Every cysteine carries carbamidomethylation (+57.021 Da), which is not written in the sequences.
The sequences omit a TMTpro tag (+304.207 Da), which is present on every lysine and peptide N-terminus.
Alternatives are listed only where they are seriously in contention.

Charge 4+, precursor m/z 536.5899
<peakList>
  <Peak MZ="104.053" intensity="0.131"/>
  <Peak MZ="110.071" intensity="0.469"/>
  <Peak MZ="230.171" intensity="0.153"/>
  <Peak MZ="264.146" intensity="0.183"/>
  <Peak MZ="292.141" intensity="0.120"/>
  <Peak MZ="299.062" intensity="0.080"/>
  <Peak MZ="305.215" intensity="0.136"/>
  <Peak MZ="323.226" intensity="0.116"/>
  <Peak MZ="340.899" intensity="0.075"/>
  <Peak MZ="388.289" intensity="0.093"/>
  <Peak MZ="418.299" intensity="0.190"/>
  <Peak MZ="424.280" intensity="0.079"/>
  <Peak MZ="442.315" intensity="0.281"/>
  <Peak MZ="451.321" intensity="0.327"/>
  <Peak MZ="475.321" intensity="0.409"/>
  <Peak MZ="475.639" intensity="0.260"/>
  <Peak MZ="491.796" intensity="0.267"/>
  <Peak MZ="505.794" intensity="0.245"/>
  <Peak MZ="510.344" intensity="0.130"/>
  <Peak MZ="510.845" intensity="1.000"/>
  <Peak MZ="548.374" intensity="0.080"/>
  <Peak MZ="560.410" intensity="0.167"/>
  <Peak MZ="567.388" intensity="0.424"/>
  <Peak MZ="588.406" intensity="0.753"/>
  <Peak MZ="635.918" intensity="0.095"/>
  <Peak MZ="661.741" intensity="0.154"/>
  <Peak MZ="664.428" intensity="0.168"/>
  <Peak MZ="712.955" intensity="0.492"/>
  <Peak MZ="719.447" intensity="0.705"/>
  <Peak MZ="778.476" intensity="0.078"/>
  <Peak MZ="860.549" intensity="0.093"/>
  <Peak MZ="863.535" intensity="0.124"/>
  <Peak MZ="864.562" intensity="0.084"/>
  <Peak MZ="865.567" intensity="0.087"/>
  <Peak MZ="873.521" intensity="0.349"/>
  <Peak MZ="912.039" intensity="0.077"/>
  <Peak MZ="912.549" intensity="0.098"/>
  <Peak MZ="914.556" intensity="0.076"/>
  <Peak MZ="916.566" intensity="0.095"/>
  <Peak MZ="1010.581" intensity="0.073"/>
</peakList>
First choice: IGIMPGHIHKK
Confidence: near certain
Alternative assignments: none close
Formula: C80[13C]21H170N20[15N]6O21S; Error: +1.1 ppm; Matched intensity: 79%; Protein match: Succinate--CoA ligase [ADP/GDP-forming] subunit alpha, mitochondrial (Suclg1, Q9WUM5); Location: 183-193; Neutral mass: 2142.330 Da; Order taken from the database: none
Labelled peaks: Imm-M (104.053), Imm-H (110.071), int PGH (292.141), whole tag (305.215), y_3+++ (340.899), b_1+ (418.299), y_5+++ (424.280), y_2++ (442.315), y_1+ (451.321), b_2+ (475.321), y_7+++ (475.639), b_7++ (505.794), y_3++ (510.845), a_3+ (560.410), y_4++ (567.388), b_3+ (588.406), y_5++ (635.918), y_6++ (664.428), y_7++ (712.955), b_4+ (719.447), y_8++ (778.476), y_10++ (863.535), b_6+ (873.521), b_7+ (1010.581)

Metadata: Sampled organism(s): Mus musculus. Experimental condition: material: heart. The peptides result from digestion with trypsin. Precursors were fragmented using HCD; instrument: Orbitrap Fusion Lumos.